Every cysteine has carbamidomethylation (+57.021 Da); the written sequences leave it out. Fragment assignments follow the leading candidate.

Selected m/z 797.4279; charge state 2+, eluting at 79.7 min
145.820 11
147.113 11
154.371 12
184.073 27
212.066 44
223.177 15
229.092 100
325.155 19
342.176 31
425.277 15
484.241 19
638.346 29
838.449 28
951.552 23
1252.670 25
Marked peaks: 147.113 (y1 +K) | 638.346 (y5) | 951.552 (y8 +LSI) | 1252.670 (y11 +SDV) | 229.092 (b2 +NN) | 342.176 (b3 +I) | 212.066 (b2-NH3)
Possible sequences: {"NNISDVLSIYTQVK": 0.90}
Modifications: none
Chemical formula: C70H116N18O24
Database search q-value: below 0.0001
From protein: Probable tRNA sulfurtransferase (thiI, Q97RE1)
Residues: 29-42
Species: Streptococcus pneumoniae
Observed mass: 1592.841 Da
Residues the ladder does not order: S4-V6, L7-I9, Y10-V13

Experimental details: Species in the dataset: Streptococcus pneumoniae TIGR4 and Streptococcus pneumoniae D39. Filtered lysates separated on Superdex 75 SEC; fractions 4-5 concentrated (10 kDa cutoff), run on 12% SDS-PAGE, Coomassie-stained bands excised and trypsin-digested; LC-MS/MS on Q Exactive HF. The sample: strain: TIGR4; genotype: wild type; material: cell lysate; extract: size-exclusion fractions 4-5, >10 kDa, SDS-PAGE band. Digestion was done with trypsin. Instrument | Q Exactive HF.